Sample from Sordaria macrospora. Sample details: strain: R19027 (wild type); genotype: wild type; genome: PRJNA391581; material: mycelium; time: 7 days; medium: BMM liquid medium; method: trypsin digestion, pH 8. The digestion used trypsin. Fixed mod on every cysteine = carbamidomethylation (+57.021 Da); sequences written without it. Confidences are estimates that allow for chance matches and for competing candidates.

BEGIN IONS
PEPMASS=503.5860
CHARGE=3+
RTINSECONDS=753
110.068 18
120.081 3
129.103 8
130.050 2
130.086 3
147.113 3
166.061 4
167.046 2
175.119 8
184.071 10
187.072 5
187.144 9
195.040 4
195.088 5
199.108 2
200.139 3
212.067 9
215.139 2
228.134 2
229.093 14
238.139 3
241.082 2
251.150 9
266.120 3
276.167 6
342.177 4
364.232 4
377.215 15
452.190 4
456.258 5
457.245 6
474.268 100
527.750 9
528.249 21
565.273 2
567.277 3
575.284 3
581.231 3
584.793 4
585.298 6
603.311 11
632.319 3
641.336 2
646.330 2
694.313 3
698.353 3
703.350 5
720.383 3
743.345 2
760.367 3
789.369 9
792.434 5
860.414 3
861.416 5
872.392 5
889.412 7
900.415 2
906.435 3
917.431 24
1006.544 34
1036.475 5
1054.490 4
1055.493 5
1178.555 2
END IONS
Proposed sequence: NNIIHGAGEEPTTR
Estimated confidence: very strong, 99%
Precursor mass error: -1.2 ppm
Matched intensity: 62%
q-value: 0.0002
Source protein: Uncharacterized protein (SMACR_01240, A0A8S8ZG55)
Location: 71-84
Protein's organism: Sordaria macrospora
Specificity: one end was not made by the enzyme
Residues the ladder does not order: G8-E9
Fragment assignments:
- 175.119: y1
- 187.072: internal GE
- 195.088: internal HG
- 199.108: internal PT
- 200.139: internal NI-CO
- 212.067: b2-NH3
- 228.134: internal NI
- 229.093: b2
- 251.150: internal IH
- 276.167: y2
- 342.177: b3
- 364.232: internal IIH
- 377.215: y3
- 456.258: y4-H2O
- 457.245: y4-NH3
- 474.268: y4
- 527.750: y10 2+
- 585.298: y5-H2O
- 603.311: y5
- 632.319: b6-NH3
- 703.350: b7-NH3
- 720.383: b7
- 760.367: b8-NH3
- 789.369: y7
- 860.414: y8
- 889.412: b9-NH3
- 900.415: y9-NH3
- 906.435: b9
- 917.431: y9
- 1036.475: y10-H2O
- 1054.490: y10
- 1055.493: y10 M+1